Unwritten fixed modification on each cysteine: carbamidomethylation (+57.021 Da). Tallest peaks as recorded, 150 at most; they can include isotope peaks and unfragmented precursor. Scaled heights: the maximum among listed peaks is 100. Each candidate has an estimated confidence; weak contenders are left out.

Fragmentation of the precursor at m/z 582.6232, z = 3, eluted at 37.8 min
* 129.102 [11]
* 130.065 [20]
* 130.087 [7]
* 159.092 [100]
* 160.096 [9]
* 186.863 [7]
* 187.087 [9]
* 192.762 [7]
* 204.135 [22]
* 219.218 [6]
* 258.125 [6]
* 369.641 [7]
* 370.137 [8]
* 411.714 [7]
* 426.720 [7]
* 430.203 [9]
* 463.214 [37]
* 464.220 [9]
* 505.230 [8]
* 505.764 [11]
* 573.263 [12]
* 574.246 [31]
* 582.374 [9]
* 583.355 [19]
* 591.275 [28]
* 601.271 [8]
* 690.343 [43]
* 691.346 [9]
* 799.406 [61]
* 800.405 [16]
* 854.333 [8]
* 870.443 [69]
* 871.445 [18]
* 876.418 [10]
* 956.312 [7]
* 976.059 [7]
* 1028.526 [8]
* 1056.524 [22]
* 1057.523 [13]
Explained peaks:
204.135  y2
463.214  y5
591.275  y6
690.343  y7
876.418  y8
799.406  b8
870.443  b9
1056.524  b10
129.102  y1-18
130.087  y1-17
573.263  y6-18
574.246  y6-17
430.203  y8-17(2+)
426.720  b9-18(2+)
1028.526  a10
258.125  internal AW
159.092  Imm-W
160.096  Imm-W isotope
464.220  y5 isotope
691.346  y7 isotope
800.405  b8 isotope
871.445  b9 isotope
1057.523  b10 isotope
Hits: {"VVRASNGDAWVQGSDGK": "high"}
Molecular formula: C73H116N24O26
Precursor error: -0.9 ppm
Explained intensity: 79%
Bonds covered: 6 of 16
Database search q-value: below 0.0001
From protein: Heat shock 70 kDa protein cognate 5 (LOC113505692, A0A7E5WTY1)
Protein positions: 150-166
Order taken from the database: V1-D8, G13-D15, G16-K17

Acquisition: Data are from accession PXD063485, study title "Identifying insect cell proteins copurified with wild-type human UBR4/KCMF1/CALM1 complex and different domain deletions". The material is from Trichoplusia ni. The sample: strain: High Five cells; material: purified recombinant human UBR4/KCMF1/CALM1 complex with copurified insect proteins; extract: HisTrap affinity and size-exclusion purification. For digestion, trypsin was used. Instrument: Orbitrap Exploris 480, HCD.